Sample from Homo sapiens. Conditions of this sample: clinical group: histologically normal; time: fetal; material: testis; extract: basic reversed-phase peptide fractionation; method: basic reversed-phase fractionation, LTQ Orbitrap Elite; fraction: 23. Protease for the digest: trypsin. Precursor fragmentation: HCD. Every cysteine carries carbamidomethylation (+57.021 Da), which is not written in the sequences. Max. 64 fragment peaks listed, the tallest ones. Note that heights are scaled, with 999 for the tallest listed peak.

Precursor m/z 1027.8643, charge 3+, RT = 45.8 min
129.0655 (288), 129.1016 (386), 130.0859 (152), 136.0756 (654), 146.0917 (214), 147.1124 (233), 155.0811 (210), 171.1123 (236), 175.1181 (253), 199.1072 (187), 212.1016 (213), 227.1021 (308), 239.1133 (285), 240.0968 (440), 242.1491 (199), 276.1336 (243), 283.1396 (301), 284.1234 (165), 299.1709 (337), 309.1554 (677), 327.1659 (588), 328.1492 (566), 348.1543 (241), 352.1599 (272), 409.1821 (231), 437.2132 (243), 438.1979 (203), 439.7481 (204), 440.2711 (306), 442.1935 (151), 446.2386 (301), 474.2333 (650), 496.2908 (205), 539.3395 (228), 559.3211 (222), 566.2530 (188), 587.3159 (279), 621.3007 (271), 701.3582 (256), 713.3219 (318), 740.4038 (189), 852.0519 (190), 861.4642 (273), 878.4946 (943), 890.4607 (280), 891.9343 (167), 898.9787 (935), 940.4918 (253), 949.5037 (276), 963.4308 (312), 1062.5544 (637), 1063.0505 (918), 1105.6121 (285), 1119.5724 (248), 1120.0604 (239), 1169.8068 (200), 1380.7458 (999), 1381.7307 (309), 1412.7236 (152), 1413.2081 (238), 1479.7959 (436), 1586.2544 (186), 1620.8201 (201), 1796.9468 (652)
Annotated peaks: 147.1124 y1 +K, 440.2711 y3 +HR, 539.3395 y4 +V, 878.4946 y7 +PNQ, 439.7481 y7 2+, 496.2908 y8 2+ +L, 1105.6121 y9 +N, 1380.7458 y12 +GFA, 1479.7959 y13 +V, 740.4038 y13 2+, 1796.9468 y16 +PGY, 898.9787 y16 2+, 949.5037 y17 2+ +T, 1062.5544 y19 2+ +PE, 1119.5724 y20 2+ +N, 1412.7236 y25 2+, 129.1016 y1-H2O, 130.0859 y1-NH3, 861.4642 y7-NH3, 890.4607 y16-NH3 2+, 940.4918 y17-H2O 2+, 239.1133 b2-H2O, 240.0968 b2-NH3, 437.2132 b4-H2O, 438.1979 b4-NH3, 566.2530 b5-NH3, 713.3219 b6-NH3, 155.0811 internal PG, 171.1123 internal PT-CO, 199.1072 internal PT, 212.1016 internal NP, 227.1021 internal PE, 276.1336 internal QF, 299.1709 internal ANL, 309.1554 internal QPT-H2O, 327.1659 internal QPT, 328.1492 internal PET, 442.1935 internal NPET, 446.2386 internal FANL, 474.2333 internal PTQF, 587.3159 internal PTQFI, 621.3007 internal PGYVGF, 701.3582 internal PTQFIN, 136.0756 imm(Y), 1063.0505 y19 2+ 13C
Hits:
* QQPTQFINPETPGYVGFANLPNQVHRK via the M+1 peak (prob. 85%)
Mods: none; Molecular formula: C139H210N40O40; Theoretical neutral mass: 3079.5628 Da; Share of listed intensity explained: 79%; Bonds covered: 13 of 26; Organism: Homo sapiens; Observed mass: 3080.571 Da (M+1 peak)